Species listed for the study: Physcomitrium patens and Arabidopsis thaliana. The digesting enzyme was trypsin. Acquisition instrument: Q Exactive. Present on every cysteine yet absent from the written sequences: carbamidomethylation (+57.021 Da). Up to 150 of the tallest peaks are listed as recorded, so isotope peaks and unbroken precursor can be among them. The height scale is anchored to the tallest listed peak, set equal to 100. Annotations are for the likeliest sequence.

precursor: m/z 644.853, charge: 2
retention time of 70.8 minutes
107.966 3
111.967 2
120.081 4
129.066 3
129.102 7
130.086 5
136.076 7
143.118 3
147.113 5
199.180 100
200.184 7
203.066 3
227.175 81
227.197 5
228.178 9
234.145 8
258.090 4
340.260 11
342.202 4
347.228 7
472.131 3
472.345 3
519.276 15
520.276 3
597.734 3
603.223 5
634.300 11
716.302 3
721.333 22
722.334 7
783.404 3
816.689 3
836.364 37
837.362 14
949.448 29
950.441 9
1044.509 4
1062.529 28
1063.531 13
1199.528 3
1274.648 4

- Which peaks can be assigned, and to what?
    147.113 y1 +K
  234.145 y2 +S
  347.228 y3 +I
  519.276 y5 +GD
  634.300 y6 +N[Deamidated]
  721.333 y7 +S
  836.364 y8 +D
  949.448 y9 +I
  1062.529 y10 +I
  227.175 b2 +LI
  340.260 b3 +I
  129.102 y1-H2O
  130.086 y1-NH3
  1044.509 y10-H2O
  199.180 a2
  203.066 internal DS
  342.202 internal IID
  200.184 a2 isotope
  228.178 b2 isotope
  520.276 y5 isotope
  722.334 y7 isotope
  837.362 y8 isotope
  1063.531 y10 isotope

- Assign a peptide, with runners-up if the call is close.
  LIIIDSN[Deamidated]GDISK
Probability correct: 99%

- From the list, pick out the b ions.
  b2 and b3.

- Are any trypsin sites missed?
  Zero missed sites.

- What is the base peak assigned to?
  The peak at m/z 199.180 is assigned to a2, which represents the first 2 residues (LI), charge 1+, minus CO.

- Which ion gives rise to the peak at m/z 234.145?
  m/z 234.145 = y2; the last 2 residues (SK), charge 1+.